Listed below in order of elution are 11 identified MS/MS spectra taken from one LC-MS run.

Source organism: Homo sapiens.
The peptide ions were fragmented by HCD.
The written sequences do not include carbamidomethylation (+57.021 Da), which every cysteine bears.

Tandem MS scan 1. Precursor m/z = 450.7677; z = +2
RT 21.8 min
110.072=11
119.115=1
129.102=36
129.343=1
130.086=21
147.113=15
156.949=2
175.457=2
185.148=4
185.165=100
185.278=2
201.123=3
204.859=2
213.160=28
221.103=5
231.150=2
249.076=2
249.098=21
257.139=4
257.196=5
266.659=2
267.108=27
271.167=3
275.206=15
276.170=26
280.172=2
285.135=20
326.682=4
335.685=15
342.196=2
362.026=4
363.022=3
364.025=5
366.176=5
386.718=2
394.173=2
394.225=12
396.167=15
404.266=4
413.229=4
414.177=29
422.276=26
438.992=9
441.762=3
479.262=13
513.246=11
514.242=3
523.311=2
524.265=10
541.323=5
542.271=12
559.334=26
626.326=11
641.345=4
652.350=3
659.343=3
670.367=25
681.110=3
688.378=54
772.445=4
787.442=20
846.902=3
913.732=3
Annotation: 110.072 is Imm-H, 129.102 is y_1-H2O, 130.086 is y_1-NH3, 147.113 is y_1, 185.165 is a_2, 213.160 is b_2, 249.098 is int(EH-H2O), 257.139 is int(HF-CO), 257.196 is y_2-H2O, 267.108 is int(EH), 275.206 is y_2, 276.170 is int(FK), 280.172 is y_4 2+, 285.135 is int(HF), 335.685 is y_5-H2O 2+, 342.196 is b_3, 366.176 is int(VEH), 394.225 is y_6 2+, 396.167 is int(EHF-H2O), 404.266 is y_3-H2O, 413.229 is int(HFK), 414.177 is int(EHF), 422.276 is y_3, 441.762 is precursor-H2O 2+, 479.262 is b_4, 513.246 is int(VEHF), 541.323 is y_4-H2O, 542.271 is int(EHFK), 559.334 is y_4, 626.326 is b_5, 670.367 is y_5-H2O, 688.378 is y_5, 787.442 is y_6
Best hit: LVEHFKK 0.99
Modified residues: none

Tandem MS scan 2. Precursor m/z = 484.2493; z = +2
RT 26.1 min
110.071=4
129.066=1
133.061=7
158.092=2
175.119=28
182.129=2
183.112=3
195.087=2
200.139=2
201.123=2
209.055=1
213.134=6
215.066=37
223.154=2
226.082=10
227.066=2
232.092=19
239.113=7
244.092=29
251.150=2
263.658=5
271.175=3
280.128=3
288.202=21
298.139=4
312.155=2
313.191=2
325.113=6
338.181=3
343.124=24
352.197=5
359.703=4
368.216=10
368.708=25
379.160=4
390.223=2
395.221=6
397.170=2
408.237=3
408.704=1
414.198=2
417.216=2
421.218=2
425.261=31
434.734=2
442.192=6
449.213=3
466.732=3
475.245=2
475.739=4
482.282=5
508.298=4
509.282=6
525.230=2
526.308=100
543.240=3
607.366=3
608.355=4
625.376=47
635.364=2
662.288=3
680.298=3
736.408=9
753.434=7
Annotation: 110.071 is Imm-H, 158.092 is y_1-NH3, 175.119 is y_1, 183.112 is int(VT-H2O), 201.123 is int(VT), 215.066 is b_2, 223.154 is int(HI-CO), 239.113 is int(TH), 244.092 is int(DQ), 251.150 is int(HI), 263.658 is y_4 2+, 271.175 is y_2-NH3, 288.202 is y_2, 313.191 is y_5 2+, 325.113 is b_3-H2O, 338.181 is int(VTH), 343.124 is b_3, 352.197 is int(THI), 368.216 is y_6-H2O 2+, 368.708 is y_6-NH3 2+, 408.237 is y_3-NH3, 414.198 is a_4, 425.261 is y_3, 434.734 is y_7 2+, 442.192 is b_4, 475.245 is precursor-H2O 2+, 475.739 is precursor-NH3 2+, 508.298 is y_4-H2O, 509.282 is y_4-NH3, 525.230 is b_5-H2O, 526.308 is y_4, 543.240 is b_5, 607.366 is y_5-H2O, 608.355 is y_5-NH3, 625.376 is y_5, 662.288 is b_6-H2O, 680.298 is b_6, 736.408 is y_6-NH3, 753.434 is y_6
Best hit: [Acetyl]-GDQVTHIR 0.99
Modified residues: acetylation on the N-terminus

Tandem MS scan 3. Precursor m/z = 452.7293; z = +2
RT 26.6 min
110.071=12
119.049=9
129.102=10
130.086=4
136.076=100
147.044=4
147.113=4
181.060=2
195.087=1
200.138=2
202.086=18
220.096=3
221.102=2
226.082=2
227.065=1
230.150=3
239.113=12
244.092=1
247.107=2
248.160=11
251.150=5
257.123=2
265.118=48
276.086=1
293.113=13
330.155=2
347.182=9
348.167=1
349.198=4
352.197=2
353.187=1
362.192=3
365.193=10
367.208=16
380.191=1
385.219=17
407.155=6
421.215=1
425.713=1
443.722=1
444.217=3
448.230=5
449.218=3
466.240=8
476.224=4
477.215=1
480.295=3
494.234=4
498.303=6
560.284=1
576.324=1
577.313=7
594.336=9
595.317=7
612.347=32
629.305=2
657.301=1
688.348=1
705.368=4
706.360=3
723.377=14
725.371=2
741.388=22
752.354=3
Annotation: 110.071 is Imm-H, 129.102 is y_1-H2O, 130.086 is y_1-NH3, 136.076 is Imm-Y, 147.113 is y_1, 221.102 is int(HT-H2O), 226.082 is int(EN-H2O), 230.150 is y_2-H2O, 239.113 is int(HT), 244.092 is int(EN), 248.160 is y_2, 251.150 is int(LH), 265.118 is a_2, 293.113 is b_2, 352.197 is int(LHT), 362.192 is y_6-H2O 2+, 365.193 is int(NLH), 367.208 is y_3-H2O, 385.219 is y_3, 407.155 is b_3, 443.722 is precursor-H2O 2+, 444.217 is precursor-NH3 2+, 466.240 is int(NLHT), 480.295 is y_4-H2O, 494.234 is int(ENLH), 498.303 is y_4, 594.336 is y_5-H2O, 595.317 is y_5-NH3, 612.347 is y_5, 629.305 is a_5, 657.301 is b_5, 723.377 is y_6-H2O, 741.388 is y_6
Best hit: YENLHTK 0.99
Modified residues: none

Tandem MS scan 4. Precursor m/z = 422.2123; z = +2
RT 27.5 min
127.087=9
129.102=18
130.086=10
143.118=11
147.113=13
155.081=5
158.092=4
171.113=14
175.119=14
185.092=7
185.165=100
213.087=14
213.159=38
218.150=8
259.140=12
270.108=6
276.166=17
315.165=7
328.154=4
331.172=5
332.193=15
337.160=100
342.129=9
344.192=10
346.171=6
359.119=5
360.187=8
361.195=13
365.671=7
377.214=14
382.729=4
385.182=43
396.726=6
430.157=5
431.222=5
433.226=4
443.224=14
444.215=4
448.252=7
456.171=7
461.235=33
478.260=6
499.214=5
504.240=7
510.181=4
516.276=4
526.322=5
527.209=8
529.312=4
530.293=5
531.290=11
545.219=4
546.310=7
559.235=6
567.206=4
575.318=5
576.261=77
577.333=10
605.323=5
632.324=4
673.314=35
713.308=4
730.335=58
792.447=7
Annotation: 127.087 is int(GP-CO), 129.102 is y_1-H2O, 130.086 is y_1-NH3, 143.118 is a_2, 147.113 is y_1, 155.081 is int(GP), 171.113 is b_2, 185.092 is int(PD-CO), 213.087 is int(PD), 218.150 is y_2, 270.108 is int(GPD), 315.165 is y_3-NH3, 328.154 is y_6-H2O 2+, 332.193 is y_3, 337.160 is y_6 2+, 342.129 is int(PDE), 359.119 is int(DEN), 365.671 is y_7 2+, 430.157 is int(DENA), 443.224 is y_4-H2O, 456.171 is int(PDEN), 461.235 is y_4, 527.209 is int(PDENA), 559.235 is y_5-NH3, 576.261 is y_5, 673.314 is y_6, 713.308 is y_7-NH3, 730.335 is y_7
Best hit: LGPDENAK 0.99
Modified residues: none

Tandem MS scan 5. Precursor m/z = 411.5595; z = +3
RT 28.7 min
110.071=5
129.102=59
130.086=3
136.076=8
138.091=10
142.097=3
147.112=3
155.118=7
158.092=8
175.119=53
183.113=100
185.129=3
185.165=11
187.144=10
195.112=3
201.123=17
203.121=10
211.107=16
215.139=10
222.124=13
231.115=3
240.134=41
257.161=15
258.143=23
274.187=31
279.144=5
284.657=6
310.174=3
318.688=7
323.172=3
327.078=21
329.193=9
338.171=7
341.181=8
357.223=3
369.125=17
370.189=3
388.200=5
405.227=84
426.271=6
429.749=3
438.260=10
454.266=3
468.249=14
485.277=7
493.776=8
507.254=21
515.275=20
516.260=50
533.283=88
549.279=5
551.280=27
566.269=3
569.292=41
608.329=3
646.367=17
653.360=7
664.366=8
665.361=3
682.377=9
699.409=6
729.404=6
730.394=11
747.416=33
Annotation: 158.092 is y_1-NH3, 175.119 is y_1, 187.144 is int(TI-CO), 201.123 is a_2, 203.121 is int(MV-CO), 211.107 is b_2-H2O, 215.139 is int(TI), 231.115 is int(MV), 257.161 is y_2-NH3, 258.143 is int(Q[Deamidated]K), 274.187 is y_2, 388.200 is y_3-NH3, 405.227 is y_3, 429.749 is y_7-NH3 2+, 438.260 is y_7 2+, 468.249 is b_4-H2O, 493.776 is y_8-H2O 2+, 515.275 is y_4-H2O, 516.260 is y_4-NH3, 533.283 is y_4, 569.292 is b_5-H2O, 646.367 is y_5, 682.377 is b_6-H2O, 729.404 is y_6-H2O, 730.394 is y_6-NH3, 747.416 is y_6
Best hit: DIQ[Deamidated]KTIQMVR 0.99
Modified residues: deamidation on Q3

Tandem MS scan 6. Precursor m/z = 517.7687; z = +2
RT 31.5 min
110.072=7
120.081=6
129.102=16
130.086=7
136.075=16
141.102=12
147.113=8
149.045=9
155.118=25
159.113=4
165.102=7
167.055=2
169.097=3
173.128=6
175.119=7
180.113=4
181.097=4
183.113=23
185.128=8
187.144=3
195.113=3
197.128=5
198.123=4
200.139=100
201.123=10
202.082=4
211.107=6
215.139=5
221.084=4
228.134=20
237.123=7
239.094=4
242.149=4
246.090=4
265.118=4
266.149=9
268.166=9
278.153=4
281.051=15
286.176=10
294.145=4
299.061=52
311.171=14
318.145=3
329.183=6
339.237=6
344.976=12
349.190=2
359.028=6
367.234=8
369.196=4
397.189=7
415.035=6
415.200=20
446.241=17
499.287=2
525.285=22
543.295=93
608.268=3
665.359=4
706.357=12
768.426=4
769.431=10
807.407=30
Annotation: 129.102 is y_1-H2O, 130.086 is y_1-NH3, 136.075 is Imm-Y, 141.102 is int(PA-CO), 147.113 is y_1, 169.097 is int(PA), 187.144 is int(IT-CO), 195.113 is int(PP), 197.128 is int(IT-H2O), 200.139 is a_2, 211.107 is b_2-NH3, 215.139 is int(IT), 228.134 is b_2, 237.123 is int(TY-CO), 265.118 is int(TY), 266.149 is int(PPA), 278.153 is y_2, 311.171 is b_3-H2O, 329.183 is b_3, 349.190 is y_3, 397.189 is int(PPAM), 446.241 is y_4, 543.295 is y_5, 706.357 is y_6, 807.407 is y_7
Best hit: NITYPPAMK 0.99
Modified residues: none

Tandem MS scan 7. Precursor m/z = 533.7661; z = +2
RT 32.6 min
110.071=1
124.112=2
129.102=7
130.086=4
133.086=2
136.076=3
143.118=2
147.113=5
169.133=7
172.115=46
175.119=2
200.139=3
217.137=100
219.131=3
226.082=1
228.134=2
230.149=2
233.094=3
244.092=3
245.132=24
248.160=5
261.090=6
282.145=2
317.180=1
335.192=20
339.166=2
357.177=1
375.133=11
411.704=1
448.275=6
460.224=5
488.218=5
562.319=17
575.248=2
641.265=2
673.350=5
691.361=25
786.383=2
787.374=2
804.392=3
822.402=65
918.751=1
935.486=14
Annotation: 129.102 is y_1-H2O, 130.086 is y_1-NH3, 147.113 is y_1, 200.139 is int(NI-CO), 217.137 is a_2, 226.082 is int(EN-H2O), 228.134 is int(NI), 230.149 is y_2-H2O, 233.094 is int(ME-CO), 244.092 is int(EN), 245.132 is b_2, 248.160 is y_2, 261.090 is int(ME), 317.180 is y_3-H2O, 335.192 is y_3, 339.166 is int(ENI-H2O), 357.177 is int(ENI), 375.133 is int(MEN), 411.704 is y_7 2+, 448.275 is y_4, 488.218 is int(LMEN), 562.319 is y_5, 673.350 is y_6-H2O, 691.361 is y_6, 804.392 is y_7-H2O, 822.402 is y_7, 935.486 is y_8
Best hit: MLMENISTK 0.99
Modified residues: none

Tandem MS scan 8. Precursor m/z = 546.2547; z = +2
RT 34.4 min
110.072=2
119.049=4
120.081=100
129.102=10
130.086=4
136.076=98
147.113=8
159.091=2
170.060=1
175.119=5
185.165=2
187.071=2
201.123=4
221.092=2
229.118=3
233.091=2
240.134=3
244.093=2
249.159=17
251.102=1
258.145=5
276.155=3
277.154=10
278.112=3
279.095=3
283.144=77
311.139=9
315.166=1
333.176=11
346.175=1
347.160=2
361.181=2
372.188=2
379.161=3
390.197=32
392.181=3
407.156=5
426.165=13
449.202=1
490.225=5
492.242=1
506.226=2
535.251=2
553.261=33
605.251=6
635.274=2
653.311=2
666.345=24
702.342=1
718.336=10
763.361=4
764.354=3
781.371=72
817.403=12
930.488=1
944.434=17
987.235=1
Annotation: 120.081 is Imm-F, 129.102 is y_1-H2O, 130.086 is y_1-NH3, 136.076 is Imm-Y, 147.113 is y_1, 187.071 is int(GE), 201.123 is int(DL-CO), 221.092 is int(YG), 229.118 is int(DL), 244.093 is int(GGE), 249.159 is int(LY-CO), 251.102 is int(YD-CO), 258.145 is y_2-H2O, 276.155 is y_2, 277.154 is int(LY), 278.112 is int(YGG), 279.095 is int(YD), 283.144 is a_2, 311.139 is b_2, 315.166 is y_3-H2O, 333.176 is y_3, 372.188 is y_4-H2O, 390.197 is y_4, 392.181 is int(YDL), 407.156 is int(YGGE), 426.165 is b_3, 449.202 is int(DLYG), 535.251 is y_5-H2O, 553.261 is y_5, 666.345 is y_6, 763.361 is y_7-H2O, 781.371 is y_7, 944.434 is y_8
Best hit: FYDLYGGEK 0.99
Modified residues: none

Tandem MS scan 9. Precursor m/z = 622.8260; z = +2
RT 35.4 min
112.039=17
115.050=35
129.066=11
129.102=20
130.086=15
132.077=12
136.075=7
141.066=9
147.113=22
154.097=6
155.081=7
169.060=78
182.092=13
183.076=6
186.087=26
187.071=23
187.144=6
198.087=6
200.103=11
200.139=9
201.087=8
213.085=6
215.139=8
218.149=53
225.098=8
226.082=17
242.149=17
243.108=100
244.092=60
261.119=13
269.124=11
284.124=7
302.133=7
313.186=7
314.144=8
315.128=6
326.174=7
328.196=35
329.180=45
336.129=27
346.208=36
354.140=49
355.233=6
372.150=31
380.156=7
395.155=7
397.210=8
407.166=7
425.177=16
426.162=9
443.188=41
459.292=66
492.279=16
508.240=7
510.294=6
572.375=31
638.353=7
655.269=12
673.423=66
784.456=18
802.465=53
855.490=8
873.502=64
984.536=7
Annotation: 115.050 is int(GG), 129.102 is y_1-H2O, 130.086 is y_1-NH3, 147.113 is y_1, 169.060 is b_2-H2O, 183.076 is int(AE-H2O), 186.087 is int(GQ), 187.071 is b_2, 187.144 is int(TL-CO), 200.103 is int(QA), 200.139 is y_2-H2O, 201.087 is int(AE), 215.139 is int(TL), 218.149 is y_2, 226.082 is b_3-H2O, 242.149 is int(LQ), 243.108 is int(GGQ), 244.092 is b_3, 284.124 is int(AET-H2O), 302.133 is int(AET), 313.186 is int(LQA), 314.144 is int(GGQA), 328.196 is y_3-H2O, 329.180 is y_3-NH3, 346.208 is y_3, 354.140 is b_4-H2O, 355.233 is int(LLQ), 372.150 is b_4, 425.177 is b_5-H2O, 426.162 is b_5-NH3, 443.188 is b_5, 459.292 is y_4, 492.279 is y_9-H2O 2+, 572.375 is y_5, 655.269 is b_7-H2O, 673.423 is y_6, 784.456 is y_7-H2O, 802.465 is y_7, 855.490 is y_8-H2O, 873.502 is y_8, 984.536 is y_9-NH3
Best hit: [Acetyl]-SGGQAETLLQAK 0.99
Modified residues: acetylation on the N-terminus

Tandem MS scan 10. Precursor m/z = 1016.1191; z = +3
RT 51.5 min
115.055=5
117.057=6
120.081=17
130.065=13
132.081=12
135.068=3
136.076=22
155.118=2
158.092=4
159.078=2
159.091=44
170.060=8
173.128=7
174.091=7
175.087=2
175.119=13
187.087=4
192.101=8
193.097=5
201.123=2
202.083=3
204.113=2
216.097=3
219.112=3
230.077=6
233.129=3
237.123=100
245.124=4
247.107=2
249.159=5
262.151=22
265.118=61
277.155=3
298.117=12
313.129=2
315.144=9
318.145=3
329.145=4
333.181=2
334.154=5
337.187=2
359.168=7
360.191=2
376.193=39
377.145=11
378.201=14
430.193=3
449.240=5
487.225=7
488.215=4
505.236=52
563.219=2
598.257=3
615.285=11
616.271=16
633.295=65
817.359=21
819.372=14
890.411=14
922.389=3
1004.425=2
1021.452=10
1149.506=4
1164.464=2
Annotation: 120.081 is Imm-F, 136.076 is Imm-Y, 158.092 is y_1-NH3, 159.091 is Imm-W, 173.128 is int(TV-CO), 175.119 is y_1, 201.123 is int(TV), 202.083 is int(NS), 216.097 is int(SQ), 230.077 is int(ND), 245.124 is y_2-NH3, 262.151 is y_2, 315.144 is int(WQ), 329.145 is int(VND), 334.154 is int(FW), 359.168 is y_3-NH3, 376.193 is y_3, 377.145 is int(NDF), 430.193 is int(TVND), 487.225 is y_4-H2O, 488.215 is y_4-NH3, 505.236 is y_4, 615.285 is y_5-H2O, 616.271 is y_5-NH3, 633.295 is y_5, 819.372 is y_6, 890.411 is y_7, 1004.425 is y_8-NH3, 1021.452 is y_8, 1149.506 is y_9
Best hit: [Acetyl]-YIASQGCLEATVNDFWQMAWQENSR 0.90
Modified residues: acetylation on the N-terminus

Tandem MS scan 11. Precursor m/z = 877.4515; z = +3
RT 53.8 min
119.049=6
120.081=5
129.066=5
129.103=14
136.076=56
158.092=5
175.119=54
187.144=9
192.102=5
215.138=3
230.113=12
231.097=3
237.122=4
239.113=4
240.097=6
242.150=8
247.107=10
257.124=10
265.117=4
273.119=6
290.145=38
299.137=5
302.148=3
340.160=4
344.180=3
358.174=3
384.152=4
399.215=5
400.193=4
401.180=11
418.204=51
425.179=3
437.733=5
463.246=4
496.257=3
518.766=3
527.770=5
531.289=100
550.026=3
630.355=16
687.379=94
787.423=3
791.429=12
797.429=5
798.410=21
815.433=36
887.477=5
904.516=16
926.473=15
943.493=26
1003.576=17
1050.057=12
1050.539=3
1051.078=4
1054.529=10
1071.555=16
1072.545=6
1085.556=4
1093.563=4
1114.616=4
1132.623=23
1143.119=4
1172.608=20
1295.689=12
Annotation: 120.081 is Imm-F, 136.076 is Imm-Y, 158.092 is y_1-NH3, 175.119 is y_1, 187.144 is int(TL-CO), 215.138 is int(TL), 230.113 is int(TQ), 231.097 is int(TE), 237.122 is int(YT-CO), 242.150 is int(LQ), 247.107 is int(YT-H2O), 257.124 is int(QQ), 265.117 is int(YT), 273.119 is y_2-NH3, 290.145 is y_2, 340.160 is int(TQQ-H2O), 344.180 is int(LTE), 358.174 is int(TQQ), 399.215 is y_7-H2O 2+, 400.193 is y_3-H2O, 401.180 is y_3-NH3, 418.204 is y_3, 463.246 is y_8-H2O 2+, 527.770 is y_9-NH3 2+, 531.289 is y_4, 630.355 is y_5, 687.379 is y_6, 791.429 is b_7, 797.429 is y_7-H2O, 798.410 is y_7-NH3, 815.433 is y_7, 887.477 is b_8-NH3, 904.516 is b_8, 926.473 is y_8-NH3, 943.493 is y_8, 1003.576 is b_9, 1050.539 is b_18 2+, 1054.529 is y_9-NH3, 1071.555 is y_9, 1114.616 is b_10-H2O, 1132.623 is b_10, 1172.608 is y_10, 1295.689 is b_11
Best hit: KFATLTELVEYYTQQQGVLQDR 0.99
Modified residues: none